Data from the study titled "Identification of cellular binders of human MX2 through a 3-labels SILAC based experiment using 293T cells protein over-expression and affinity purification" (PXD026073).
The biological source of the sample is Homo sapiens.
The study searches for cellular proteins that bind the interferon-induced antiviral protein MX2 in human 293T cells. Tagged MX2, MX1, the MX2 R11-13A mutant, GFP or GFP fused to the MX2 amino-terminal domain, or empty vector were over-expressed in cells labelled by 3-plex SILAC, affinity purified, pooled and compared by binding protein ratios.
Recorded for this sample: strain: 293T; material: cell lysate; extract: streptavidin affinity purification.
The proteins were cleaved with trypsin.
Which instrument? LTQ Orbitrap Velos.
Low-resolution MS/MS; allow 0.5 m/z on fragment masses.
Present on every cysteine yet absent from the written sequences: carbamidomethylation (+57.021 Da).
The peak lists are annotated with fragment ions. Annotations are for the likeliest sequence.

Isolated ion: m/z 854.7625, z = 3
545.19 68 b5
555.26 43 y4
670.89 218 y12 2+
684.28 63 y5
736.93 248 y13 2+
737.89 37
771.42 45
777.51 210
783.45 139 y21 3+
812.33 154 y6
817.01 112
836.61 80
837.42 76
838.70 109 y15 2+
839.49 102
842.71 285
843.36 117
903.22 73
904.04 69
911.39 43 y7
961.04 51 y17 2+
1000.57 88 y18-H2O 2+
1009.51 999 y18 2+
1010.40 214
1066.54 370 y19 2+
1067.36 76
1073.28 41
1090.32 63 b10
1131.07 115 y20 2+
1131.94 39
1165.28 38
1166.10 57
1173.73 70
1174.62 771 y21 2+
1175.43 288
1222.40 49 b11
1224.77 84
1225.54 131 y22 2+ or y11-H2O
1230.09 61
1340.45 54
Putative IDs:
- ITSENPDEGFK(+4)PSSGTVQELNFR(+6) - secure
Molecular formula: C104[13C]6H166[2H]4N30O40
Explained intensity: 63%
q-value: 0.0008
Neutral mass: 2561.266 Da